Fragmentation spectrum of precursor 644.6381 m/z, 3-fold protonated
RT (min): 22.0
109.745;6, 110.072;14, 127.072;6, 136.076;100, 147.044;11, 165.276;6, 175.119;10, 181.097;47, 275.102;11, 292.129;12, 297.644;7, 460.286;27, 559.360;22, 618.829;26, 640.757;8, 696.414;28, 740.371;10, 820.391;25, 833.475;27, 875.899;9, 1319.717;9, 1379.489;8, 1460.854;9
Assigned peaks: 110.072 -> imm(H), 136.076 -> imm(Y), 175.119 -> y1, 275.102 -> b2-NH3, 292.129 -> b2, 460.286 -> y4, 559.360 -> y5, 618.829 -> y11^2+, 696.414 -> y6, 740.371 -> y13^2+, 820.391 -> y14^2+, 833.475 -> y7, 875.899 -> y15-NH3^2+
Peptide matches: {"YQC[Carbamidomethyl]NEGFAQHHVATIR at M+1": "probable, 90%"}
Formula: C83H123N27O25S | Calculated mass: 1929.8904 Da | Matched intensity: 73% | Cleavages seen: 8 of 15 | From protein: Neurocan core protein (NCAN, O14594) | Organism: Homo sapiens | Stretches of unproven order: Y1-Q2, N4-E5, G6-Q9, A13-I15

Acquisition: Taxonomy: Homo sapiens. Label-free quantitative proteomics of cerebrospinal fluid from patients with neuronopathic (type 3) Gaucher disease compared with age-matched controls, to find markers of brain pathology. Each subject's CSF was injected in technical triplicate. Fragmentation type: HCD.